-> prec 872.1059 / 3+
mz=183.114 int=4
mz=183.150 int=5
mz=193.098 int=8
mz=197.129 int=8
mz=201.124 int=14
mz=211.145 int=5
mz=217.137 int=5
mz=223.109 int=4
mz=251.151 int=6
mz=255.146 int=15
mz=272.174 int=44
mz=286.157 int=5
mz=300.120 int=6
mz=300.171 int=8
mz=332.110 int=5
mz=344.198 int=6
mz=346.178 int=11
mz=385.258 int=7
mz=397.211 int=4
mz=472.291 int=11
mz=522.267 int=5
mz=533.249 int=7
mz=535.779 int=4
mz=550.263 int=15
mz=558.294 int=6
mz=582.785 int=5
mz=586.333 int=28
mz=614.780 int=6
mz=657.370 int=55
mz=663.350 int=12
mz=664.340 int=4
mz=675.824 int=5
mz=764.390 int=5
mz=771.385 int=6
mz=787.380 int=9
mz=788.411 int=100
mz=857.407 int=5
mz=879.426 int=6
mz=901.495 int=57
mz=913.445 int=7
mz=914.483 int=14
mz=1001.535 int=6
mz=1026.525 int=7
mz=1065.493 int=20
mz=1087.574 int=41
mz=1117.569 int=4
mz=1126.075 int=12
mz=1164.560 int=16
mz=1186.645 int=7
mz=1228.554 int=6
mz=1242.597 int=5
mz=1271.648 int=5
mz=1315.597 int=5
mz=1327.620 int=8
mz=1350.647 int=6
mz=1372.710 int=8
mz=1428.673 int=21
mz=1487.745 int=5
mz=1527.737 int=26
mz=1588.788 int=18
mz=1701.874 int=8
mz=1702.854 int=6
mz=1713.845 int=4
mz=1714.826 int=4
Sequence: LSYPSDLHITDGEVWLMANSLPR, 99%
Modifications: none | Molecular formula: C117H180N30O36S | Error: +2.3 ppm | Measured neutral mass: 2613.296 Da
Annotated peaks: 183.114: b2-H2O+; 183.150: internal-LP-CO; 201.124: b2+; 211.145: internal-LP; 251.151: internal-LH; 255.146: y2-NH3+; 272.174: y2+; 286.157: internal-VW; 300.120: internal-PSD; 300.171: internal-WL; 346.178: b3-H2O+; 385.258: y3+; 472.291: y4+; 535.779: y9-NH3++; 550.263: internal-PSDLH; 586.333: y5+; 657.370: y6+; 663.350: internal-PSDLHI; 771.385: y7-NH3+; 788.411: y7+; 857.407: b15++; 901.495: y8+; 913.445: b8+; 1026.525: b9+; 1087.574: y9+; 1126.075: y20++; 1186.645: y10+; 1242.597: b11+; 1372.710: y12+; 1428.673: b13+; 1487.745: y13+; 1527.737: b14+; 1588.788: y14+; 1701.874: y15+

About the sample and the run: The specimen is from Bombyx mori. Recorded for this sample: material: whole animal; time: pupa, day 3 post-pupation; stage: pupa. The peptides result from digestion with trypsin. The instrument in this experiment was Orbitrap Exploris 480; ions were fragmented by HCD.